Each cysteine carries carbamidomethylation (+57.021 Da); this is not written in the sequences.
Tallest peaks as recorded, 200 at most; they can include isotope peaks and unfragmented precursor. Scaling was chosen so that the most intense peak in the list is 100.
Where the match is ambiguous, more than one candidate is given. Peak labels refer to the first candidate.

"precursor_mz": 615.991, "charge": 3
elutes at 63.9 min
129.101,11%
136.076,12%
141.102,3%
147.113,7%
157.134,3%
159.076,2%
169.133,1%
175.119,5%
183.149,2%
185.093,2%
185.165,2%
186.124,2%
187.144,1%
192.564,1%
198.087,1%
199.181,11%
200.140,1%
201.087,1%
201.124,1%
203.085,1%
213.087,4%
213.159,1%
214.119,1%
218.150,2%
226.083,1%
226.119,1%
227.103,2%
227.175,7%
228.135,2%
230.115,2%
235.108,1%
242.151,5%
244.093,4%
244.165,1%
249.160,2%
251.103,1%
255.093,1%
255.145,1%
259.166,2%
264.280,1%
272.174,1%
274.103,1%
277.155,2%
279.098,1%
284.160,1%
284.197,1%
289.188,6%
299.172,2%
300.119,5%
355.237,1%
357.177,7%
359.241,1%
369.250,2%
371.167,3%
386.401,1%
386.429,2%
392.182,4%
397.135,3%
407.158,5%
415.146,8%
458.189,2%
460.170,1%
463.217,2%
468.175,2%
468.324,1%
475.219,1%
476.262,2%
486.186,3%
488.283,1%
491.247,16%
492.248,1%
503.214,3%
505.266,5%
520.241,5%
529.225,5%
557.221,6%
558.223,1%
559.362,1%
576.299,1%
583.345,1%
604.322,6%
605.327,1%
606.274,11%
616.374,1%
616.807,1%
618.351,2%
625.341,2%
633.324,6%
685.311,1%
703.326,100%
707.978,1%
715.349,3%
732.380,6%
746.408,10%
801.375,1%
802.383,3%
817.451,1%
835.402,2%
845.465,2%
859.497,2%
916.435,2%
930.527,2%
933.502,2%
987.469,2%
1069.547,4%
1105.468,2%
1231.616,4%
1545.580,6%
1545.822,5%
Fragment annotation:
mz,ion
703.33,y7
491.25,y5
136.08,Y immonium
129.10,y1-H2O
199.18,a2
606.27,y6
746.41,b6
415.15,int PDSD
227.18,b2
147.11,y1
357.18,int IQD
557.22,int PDSDAA
289.19,y3
407.16,int QDY
242.15,int IQ
520.24,int IQDY
300.12,int PDS
244.09,int QD
213.09,int PD
392.18,int DYL
486.19,int PDSDA
930.53,b8
186.12,int NV-CO
987.47,y10
218.15,y2
859.50,b7
299.17,int LAN
249.16,int YL-CO
185.09,int PD-CO
463.22,int DYLA
916.44,y9
277.16,int YL
201.12,y2-NH3
355.24,int IIQ
274.10,int SDA
279.10,int DY
583.35,b5
685.31,y7-H2O
200.14,y2-H2O
468.32,b4
251.10,int DY-CO
492.25,y5 isotope
214.12,int NV
558.22,int PDSDAA isotope
Possible peptides:
1. LIIQDYLANVPDSDAAK (0.99)
Mods: none
Share of listed intensity explained: 67%
Stretches of unproven order: I3-Q4, N9-V10, S13-D14

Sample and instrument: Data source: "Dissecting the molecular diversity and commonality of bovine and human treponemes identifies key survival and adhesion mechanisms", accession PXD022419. Experimental condition: organism: Treponema phagedenis; material: cell pellet. The digesting enzyme was trypsin. Instrument | Q Exactive.